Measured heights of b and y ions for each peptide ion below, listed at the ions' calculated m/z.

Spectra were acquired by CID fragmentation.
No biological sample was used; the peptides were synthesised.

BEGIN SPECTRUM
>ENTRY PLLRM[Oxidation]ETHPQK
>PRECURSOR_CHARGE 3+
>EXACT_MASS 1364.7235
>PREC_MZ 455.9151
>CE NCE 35
138.089[0.09] [y(2)(2+)],
147.113[5.21] [y(1)],
186.616[0.13] [y(3)(2+)],
211.144[13.29] [b(2)],
240.668[2.84] [b(4)(2+)],
255.145[2.17] [y(4)(2+)],
275.171[2.25] [y(2)],
305.669[22.30] [y(5)(2+)],
314.186[1.62] [b(5)(2+)],
324.228[1.17] [b(3)],
370.190[6.22] [y(6)(2+)],
372.224[58.94] [y(3)],
378.707[5.18] [b(6)(2+)],
429.231[40.38] [b(7)(2+)],
480.329[2.23] [b(4)],
497.761[64.21] [b(8)(2+)],
509.283[3.18] [y(4)],
521.759[7.15] [y(8)(2+)],
546.287[32.23] [b(9)(2+)],
578.301[100.00] [y(9)(2+)],
610.316[68.26] [b(10)(2+)],
610.331[68.26] [y(5)],
634.843[46.19] [y(10)(2+)],
739.373[1.00] [y(6)],
756.407[13.66] [b(6)],
857.455[6.99] [b(7)],
886.409[0.52] [y(7)],
994.514[5.77] [b(8)],
1091.567[0.06] [b(9)]
END SPECTRUM

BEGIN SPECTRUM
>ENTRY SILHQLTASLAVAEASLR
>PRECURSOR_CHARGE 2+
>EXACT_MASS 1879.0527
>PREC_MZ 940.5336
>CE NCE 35
288.203[0.75] [y(2)],
314.207[0.43] [b(3)],
375.235[3.12] [y(3)],
446.272[10.78] [y(4)],
451.266[13.04] [b(4)],
465.274[0.37] [y(9)(2+)],
476.267[0.28] [b(9)(2+)],
544.309[2.05] [y(11)(2+)],
568.327[0.28] [b(11)(2+)],
575.315[13.32] [y(5)],
579.325[26.07] [b(5)],
617.861[0.54] [b(12)(2+)],
646.352[35.21] [y(6)],
651.375[0.25] [y(13)(2+)],
653.380[0.13] [b(13)(2+)],
692.409[31.98] [b(6)],
715.404[2.72] [y(14)(2+)],
745.420[26.83] [y(7)],
753.420[0.42] [b(15)(2+)],
783.934[58.40] [y(15)(2+)],
793.457[17.29] [b(7)],
796.936[1.02] [b(16)(2+)],
816.457[47.56] [y(8)],
840.476[25.88] [y(16)(2+)],
853.478[1.72] [b(17)(2+)],
864.494[25.12] [b(8)],
897.018[11.29] [y(17)(2+)],
929.541[17.68] [y(9)],
951.526[6.65] [b(9)],
1016.573[55.86] [y(10)],
1064.610[9.97] [b(10)],
1087.611[51.17] [y(11)],
1135.647[23.18] [b(11)],
1188.658[100.00] [y(12)],
1234.715[29.00] [b(12)],
1301.742[83.15] [y(13)],
1305.753[11.30] [b(13)],
1429.801[60.89] [y(14)],
1434.795[11.60] [b(14)],
1505.832[7.89] [b(15)],
1566.860[6.76] [y(15)],
1592.864[2.15] [b(16)],
1679.944[0.75] [y(16)],
1705.948[2.09] [b(17)]
END SPECTRUM

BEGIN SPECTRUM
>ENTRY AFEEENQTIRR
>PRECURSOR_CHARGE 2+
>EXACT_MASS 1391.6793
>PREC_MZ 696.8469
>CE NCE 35
219.113[8.22] [b(2)],
331.220[2.10] [y(2)],
337.209[4.67] [y(5)(2+)],
348.155[6.56] [b(3)],
394.230[62.35] [y(6)(2+)],
444.304[3.41] [y(3)],
458.752[59.91] [y(7)(2+)],
477.198[6.12] [b(4)],
523.273[100.00] [y(8)(2+)],
545.352[7.42] [y(4)],
587.794[21.37] [y(9)(2+)],
606.241[8.18] [b(5)],
609.791[1.06] [b(10)(2+)],
661.328[18.65] [y(10)(2+)],
673.410[15.67] [y(5)],
720.284[3.55] [b(6)],
787.453[8.04] [y(6)],
848.342[4.84] [b(7)],
916.496[4.69] [y(7)],
949.390[3.50] [b(8)],
1045.538[4.64] [y(8)],
1062.474[1.65] [b(9)],
1174.581[2.55] [y(9)],
1218.575[52.25] [b(10)]
END SPECTRUM

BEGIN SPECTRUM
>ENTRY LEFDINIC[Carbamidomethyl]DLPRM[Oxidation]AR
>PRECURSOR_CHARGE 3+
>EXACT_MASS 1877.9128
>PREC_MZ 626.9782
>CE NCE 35
197.099[0.71] [y(3)(2+)],
243.134[13.53] [b(2)],
246.156[0.30] [y(2)],
323.676[0.39] [y(5)(2+)],
380.218[1.85] [y(6)(2+)],
390.202[2.31] [b(3)],
393.191[2.68] [y(3)],
505.229[3.17] [b(4)],
517.747[4.39] [y(8)(2+)],
549.293[3.27] [y(4)],
574.289[2.63] [y(9)(2+)],
631.311[0.41] [y(10)(2+)],
646.345[0.61] [y(5)],
687.853[8.35] [y(11)(2+)],
732.356[0.31] [b(6)],
745.366[16.77] [y(12)(2+)],
759.429[1.28] [y(6)],
818.900[100.00] [y(13)(2+)],
845.440[0.45] [b(7)],
852.908[0.25] [b(14)(2+)],
874.456[1.74] [y(7)],
883.422[4.63] [y(14)(2+)],
1120.498[0.85] [b(9)],
1233.582[0.40] [b(10)]
END SPECTRUM

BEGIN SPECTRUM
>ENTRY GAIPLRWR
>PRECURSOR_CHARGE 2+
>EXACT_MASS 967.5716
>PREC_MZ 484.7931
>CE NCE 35
175.119[12.01] [y(1)],
242.150[4.48] [b(3)],
315.695[0.34] [y(4)(2+)],
339.203[1.72] [b(4)],
361.198[12.08] [y(2)],
364.222[100.00] [y(5)(2+)],
420.764[17.83] [y(6)(2+)],
452.287[3.77] [b(5)],
456.282[7.87] [y(7)(2+)],
517.299[2.38] [y(3)],
608.388[12.51] [b(6)],
630.383[3.46] [y(4)],
727.436[48.10] [y(5)],
794.467[15.66] [b(7)],
840.520[1.36] [y(6)],
911.557[0.03] [y(7)]
END SPECTRUM

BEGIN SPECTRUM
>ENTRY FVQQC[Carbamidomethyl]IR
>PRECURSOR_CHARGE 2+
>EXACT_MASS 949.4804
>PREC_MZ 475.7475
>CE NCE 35
175.119[12.35] [y(1)],
247.144[25.27] [b(2)],
288.203[7.56] [y(2)],
352.679[45.48] [y(5)(2+)],
375.203[16.25] [b(3)],
402.213[7.51] [y(6)(2+)],
448.234[17.26] [y(3)],
503.261[4.50] [b(4)],
576.292[39.14] [y(4)],
663.292[4.10] [b(5)],
704.351[100.00] [y(5)],
776.376[7.90] [b(6)],
803.419[2.86] [y(6)]
END SPECTRUM